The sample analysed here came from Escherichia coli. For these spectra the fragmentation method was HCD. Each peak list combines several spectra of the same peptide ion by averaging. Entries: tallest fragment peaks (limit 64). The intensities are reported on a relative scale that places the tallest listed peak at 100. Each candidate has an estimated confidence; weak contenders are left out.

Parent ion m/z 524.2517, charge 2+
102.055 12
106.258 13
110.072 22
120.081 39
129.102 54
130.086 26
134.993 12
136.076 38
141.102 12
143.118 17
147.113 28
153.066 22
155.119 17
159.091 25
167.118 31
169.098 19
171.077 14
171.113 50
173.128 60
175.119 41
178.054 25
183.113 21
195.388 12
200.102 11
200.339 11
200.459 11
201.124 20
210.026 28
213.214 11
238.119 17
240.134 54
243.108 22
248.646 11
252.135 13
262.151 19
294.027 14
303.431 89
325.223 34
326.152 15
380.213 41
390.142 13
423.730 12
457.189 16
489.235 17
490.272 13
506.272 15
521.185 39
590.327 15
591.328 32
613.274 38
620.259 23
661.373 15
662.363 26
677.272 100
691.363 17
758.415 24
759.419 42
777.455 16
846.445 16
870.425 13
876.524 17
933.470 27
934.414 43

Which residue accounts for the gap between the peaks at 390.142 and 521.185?
The step is 131.043; methionine (M) has residue mass 131.040 and matches it.

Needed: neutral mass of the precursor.
1046.489 Da; that is (m/z − 1.00728) times 2.

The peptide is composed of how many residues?
The peptide is 10 residues long.

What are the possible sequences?
IGSIGVMM(ox)SH
P(correct): 0.90
Lower-ranked matches: IGSIGVM(ox)MSH, 0.05

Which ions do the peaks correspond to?
y6: 677.272
b3-18: 240.134
b2: 171.113
y9: 934.414
y4: 521.185
y6-64: 613.274
y5: 620.259
immonium H: 110.072
y2: 243.108
a2: 143.118
y4-64: 457.189
y3-64: 326.152
y9-64: 870.425
y3: 390.142

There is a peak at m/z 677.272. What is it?
m/z 677.272 is identified as y6, representing the last 6 residues (GVMMSH), charge 1+.

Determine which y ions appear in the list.
y2, y3, y4, y5, y6 and y9.